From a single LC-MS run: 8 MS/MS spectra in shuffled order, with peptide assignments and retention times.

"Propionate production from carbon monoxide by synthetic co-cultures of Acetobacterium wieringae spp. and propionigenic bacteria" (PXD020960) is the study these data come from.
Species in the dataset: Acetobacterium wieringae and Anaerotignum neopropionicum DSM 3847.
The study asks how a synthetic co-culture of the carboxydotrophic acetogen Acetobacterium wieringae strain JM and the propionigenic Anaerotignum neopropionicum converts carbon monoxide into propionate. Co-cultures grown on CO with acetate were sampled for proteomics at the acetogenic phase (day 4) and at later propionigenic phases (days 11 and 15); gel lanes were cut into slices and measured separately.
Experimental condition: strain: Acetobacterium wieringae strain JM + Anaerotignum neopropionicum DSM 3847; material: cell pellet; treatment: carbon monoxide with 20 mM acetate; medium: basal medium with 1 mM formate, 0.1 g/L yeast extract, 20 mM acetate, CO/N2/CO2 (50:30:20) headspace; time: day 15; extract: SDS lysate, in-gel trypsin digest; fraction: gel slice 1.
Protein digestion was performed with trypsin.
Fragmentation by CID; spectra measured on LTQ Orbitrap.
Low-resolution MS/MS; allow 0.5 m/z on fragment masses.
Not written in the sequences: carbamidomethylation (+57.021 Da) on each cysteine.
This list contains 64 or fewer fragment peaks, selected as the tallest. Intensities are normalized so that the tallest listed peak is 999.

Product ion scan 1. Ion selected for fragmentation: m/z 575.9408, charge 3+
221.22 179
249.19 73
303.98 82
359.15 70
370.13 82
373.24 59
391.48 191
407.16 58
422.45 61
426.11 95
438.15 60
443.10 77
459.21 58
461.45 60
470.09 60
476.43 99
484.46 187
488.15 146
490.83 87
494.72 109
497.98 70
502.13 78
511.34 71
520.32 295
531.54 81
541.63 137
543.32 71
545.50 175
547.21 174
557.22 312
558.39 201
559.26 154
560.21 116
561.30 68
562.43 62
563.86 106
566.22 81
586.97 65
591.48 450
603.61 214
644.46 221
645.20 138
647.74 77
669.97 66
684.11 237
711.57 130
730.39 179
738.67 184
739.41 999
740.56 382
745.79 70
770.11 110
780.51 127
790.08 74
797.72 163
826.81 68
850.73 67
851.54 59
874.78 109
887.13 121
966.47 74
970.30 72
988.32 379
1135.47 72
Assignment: TFPEAAEELFAESER 99%
Fragment assignments: a2 = 221.22; b2 = 249.19; y6²⁺ = 370.13; y3 = 391.48; y8²⁺ = 490.83; b9²⁺ = 494.72; y4 = 520.32; y5 = 591.48; y6 = 738.67; y13²⁺ = 739.41
Eluted at 44.1 min

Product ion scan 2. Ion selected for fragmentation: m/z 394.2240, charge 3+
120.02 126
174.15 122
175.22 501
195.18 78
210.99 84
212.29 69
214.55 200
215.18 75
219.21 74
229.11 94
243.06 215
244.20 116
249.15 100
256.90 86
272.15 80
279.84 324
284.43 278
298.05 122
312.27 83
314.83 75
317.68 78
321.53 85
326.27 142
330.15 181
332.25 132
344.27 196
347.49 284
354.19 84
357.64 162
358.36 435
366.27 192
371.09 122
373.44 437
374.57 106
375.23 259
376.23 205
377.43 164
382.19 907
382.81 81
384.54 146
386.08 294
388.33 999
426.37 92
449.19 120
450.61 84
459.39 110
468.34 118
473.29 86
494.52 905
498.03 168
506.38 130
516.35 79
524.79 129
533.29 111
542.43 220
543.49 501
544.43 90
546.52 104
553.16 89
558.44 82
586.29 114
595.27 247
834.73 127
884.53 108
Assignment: ADKGTLTFTVK 99%
Fragment assignments: b7²⁺ or a4 = 344.27; y3 = 347.49; p-H2O³⁺ = 388.33; b9²⁺ = 468.34; b5 = 473.29; y4 = 494.52; y9²⁺ = 498.03; b8 = 834.73
Eluted at 23.1 min

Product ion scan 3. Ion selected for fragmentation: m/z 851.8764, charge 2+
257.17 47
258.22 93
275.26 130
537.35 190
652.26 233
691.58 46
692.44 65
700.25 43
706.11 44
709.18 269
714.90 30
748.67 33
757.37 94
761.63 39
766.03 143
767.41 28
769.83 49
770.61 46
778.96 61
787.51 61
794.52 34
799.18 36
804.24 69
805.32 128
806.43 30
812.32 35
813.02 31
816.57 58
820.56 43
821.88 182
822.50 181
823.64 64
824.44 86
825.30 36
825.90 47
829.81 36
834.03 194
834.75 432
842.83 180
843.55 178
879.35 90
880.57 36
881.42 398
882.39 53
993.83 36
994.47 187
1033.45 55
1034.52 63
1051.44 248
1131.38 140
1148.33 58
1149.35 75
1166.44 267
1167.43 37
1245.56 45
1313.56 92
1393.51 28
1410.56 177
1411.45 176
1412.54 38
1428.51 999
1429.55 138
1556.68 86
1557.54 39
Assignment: ATNGNNHLGGDDFDQK 99%
Fragment assignments: y2-H2O = 257.17; y2-NH3 = 258.22; y2 = 275.26; y4 = 537.35; y5 = 652.26; b7-NH3 = 692.44; b7 = 709.18; y14²⁺ = 766.03; y6 = 767.41; b8-H2O = 804.24; b8-NH3 = 805.32; y15²⁺ = 816.57; b8 = 822.50; b8 13C = 823.64; y7 = 824.44; y7 13C = 825.30; p-H2O²⁺ = 842.83; b9 = 879.35; y8 = 881.42; y8 13C = 882.39; y9 = 994.47; b11-H2O = 1033.45; b11-NH3 = 1034.52; b11 = 1051.44; y10 = 1131.38; b12-H2O = 1148.33; b12-NH3 = 1149.35; b12 = 1166.44; b12 13C = 1167.43; y11 = 1245.56; b13 = 1313.56; b14-H2O = 1410.56; b14-H2O 13C = 1411.45; b14 = 1428.51; b14 13C = 1429.55; b15 = 1556.68; b15 13C = 1557.54
Eluted at 16.6 min

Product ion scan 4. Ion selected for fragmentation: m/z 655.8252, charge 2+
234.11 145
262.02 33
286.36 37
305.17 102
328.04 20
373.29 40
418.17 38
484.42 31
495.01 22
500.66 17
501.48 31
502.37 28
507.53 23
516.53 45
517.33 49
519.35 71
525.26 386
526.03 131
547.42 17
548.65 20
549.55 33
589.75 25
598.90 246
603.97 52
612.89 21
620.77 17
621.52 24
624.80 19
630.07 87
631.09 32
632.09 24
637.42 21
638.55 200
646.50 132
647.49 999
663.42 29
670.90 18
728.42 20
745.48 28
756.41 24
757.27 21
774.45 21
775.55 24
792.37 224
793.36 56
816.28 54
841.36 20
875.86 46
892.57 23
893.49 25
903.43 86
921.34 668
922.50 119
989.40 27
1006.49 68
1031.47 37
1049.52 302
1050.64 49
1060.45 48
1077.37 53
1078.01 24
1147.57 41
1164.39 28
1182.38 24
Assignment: NFKEENMLASK 99%
Fragment assignments: y2 or a2 = 234.11; b2 = 262.02; y3 = 305.17; y4 = 418.17; b4 = 519.35; y9²⁺ = 525.26; y10²⁺ = 598.90; y6 = 663.42; y7-H2O = 774.45; y7 = 792.37; y7 13C = 793.36; b7 = 893.49; y8-H2O = 903.43; y8 = 921.34; y8 13C = 922.50; b8-NH3 = 989.40; b8 = 1006.49; y9-H2O = 1031.47; y9 = 1049.52; y9 13C = 1050.64; b9-NH3 = 1060.45; b9 = 1077.37; b10-NH3 = 1147.57; b10 = 1164.39
Eluted at 20.4 min

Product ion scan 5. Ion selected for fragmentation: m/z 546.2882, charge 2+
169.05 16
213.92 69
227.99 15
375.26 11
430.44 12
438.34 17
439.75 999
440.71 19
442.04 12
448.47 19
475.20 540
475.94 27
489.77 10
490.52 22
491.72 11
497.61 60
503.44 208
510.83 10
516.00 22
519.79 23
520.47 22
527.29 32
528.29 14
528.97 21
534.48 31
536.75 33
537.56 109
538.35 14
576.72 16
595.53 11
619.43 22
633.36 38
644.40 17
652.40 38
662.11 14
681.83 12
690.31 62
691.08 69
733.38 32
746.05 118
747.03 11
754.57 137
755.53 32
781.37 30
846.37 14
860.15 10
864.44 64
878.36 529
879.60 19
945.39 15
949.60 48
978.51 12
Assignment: AAAPEGFTTVK 99%
Fragment assignments: b3 = 213.92; y8²⁺ = 439.75; y9²⁺ = 475.20; p-H2O²⁺ = 537.56; y6 = 652.40; y7 = 781.37; y8 = 878.36; y9 = 949.60
Eluted at 20.4 min

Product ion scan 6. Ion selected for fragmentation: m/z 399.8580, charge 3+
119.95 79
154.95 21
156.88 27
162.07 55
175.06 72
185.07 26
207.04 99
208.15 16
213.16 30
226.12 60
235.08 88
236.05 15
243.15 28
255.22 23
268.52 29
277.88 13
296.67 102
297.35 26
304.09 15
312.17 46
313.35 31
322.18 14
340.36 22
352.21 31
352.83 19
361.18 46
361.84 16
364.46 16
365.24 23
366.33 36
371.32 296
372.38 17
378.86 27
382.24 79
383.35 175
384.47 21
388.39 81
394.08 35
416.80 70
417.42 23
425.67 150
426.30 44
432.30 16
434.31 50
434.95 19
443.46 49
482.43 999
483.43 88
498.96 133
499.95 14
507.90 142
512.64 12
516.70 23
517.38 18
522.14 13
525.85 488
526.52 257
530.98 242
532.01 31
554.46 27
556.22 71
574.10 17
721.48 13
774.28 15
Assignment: FSIEECKER 99%
Fragment assignments: y1 = 175.06; a2 = 207.04; b2 = 235.08; y4²⁺ = 296.67; y5²⁺ = 361.18; y6²⁺ = 425.67; y7²⁺ = 482.43; y8²⁺ = 525.85
Eluted at 18.5 min

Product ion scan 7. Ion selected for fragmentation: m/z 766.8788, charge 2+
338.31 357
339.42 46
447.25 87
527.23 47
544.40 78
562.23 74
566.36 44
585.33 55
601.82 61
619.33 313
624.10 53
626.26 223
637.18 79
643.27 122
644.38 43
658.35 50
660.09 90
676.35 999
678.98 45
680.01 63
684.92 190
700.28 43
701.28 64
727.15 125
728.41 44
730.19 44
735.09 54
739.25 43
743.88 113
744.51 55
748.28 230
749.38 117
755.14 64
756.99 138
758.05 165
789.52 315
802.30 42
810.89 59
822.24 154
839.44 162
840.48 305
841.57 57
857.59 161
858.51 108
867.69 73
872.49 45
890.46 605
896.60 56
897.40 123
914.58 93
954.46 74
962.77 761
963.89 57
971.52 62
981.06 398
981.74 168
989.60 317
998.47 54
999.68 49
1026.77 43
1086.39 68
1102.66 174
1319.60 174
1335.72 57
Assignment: NVGCIVTLGGDGTNR 99%
Fragment assignments: y4 = 447.25; b5-NH3 = 527.23; y5 = 562.23; y6 = 619.33; b6-NH3 = 626.26; b6 = 643.27; b6 13C = 644.38; y7-H2O = 658.35; y7 = 676.35; b7 = 744.51; p-H2O²⁺ = 758.05; y8 = 789.52; b8-H2O = 839.44; b8-NH3 = 840.48; b8-NH3 13C = 841.57; b8 = 857.59; b8 13C = 858.51; y9-H2O = 872.49; y9 = 890.46; b9-H2O = 896.60; b9-NH3 = 897.40; b9 = 914.58; b10-NH3 = 954.46; y10 = 989.60; b11 = 1086.39; y11 = 1102.66; y13 = 1319.60
Eluted at 27.7 min

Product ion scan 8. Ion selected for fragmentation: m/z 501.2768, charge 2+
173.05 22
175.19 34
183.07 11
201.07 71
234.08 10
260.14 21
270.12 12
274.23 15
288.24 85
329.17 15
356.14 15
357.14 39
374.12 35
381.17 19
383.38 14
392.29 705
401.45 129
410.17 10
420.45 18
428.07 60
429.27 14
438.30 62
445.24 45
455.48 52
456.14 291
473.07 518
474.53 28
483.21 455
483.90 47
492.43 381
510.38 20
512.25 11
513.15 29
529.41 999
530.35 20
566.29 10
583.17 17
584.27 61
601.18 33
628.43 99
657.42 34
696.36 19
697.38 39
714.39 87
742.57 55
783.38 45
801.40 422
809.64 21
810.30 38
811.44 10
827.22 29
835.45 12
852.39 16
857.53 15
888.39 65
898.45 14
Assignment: SGDNVGALLR 90%
Fragment assignments: y1 = 175.19; b3 = 260.14; y2 = 288.24; b4-NH3 = 357.14; b4 = 374.12; y3 = 401.45; a5 = 445.24; b5-NH3 = 456.14; b5 = 473.07; p-H2O²⁺ = 492.43; b6-NH3 = 513.15; y5 = 529.41; b7-NH3 = 584.27; b7 = 601.18; y6 = 628.43; b8-NH3 = 697.38; b8 = 714.39; y7 = 742.57
Eluted at 26.0 min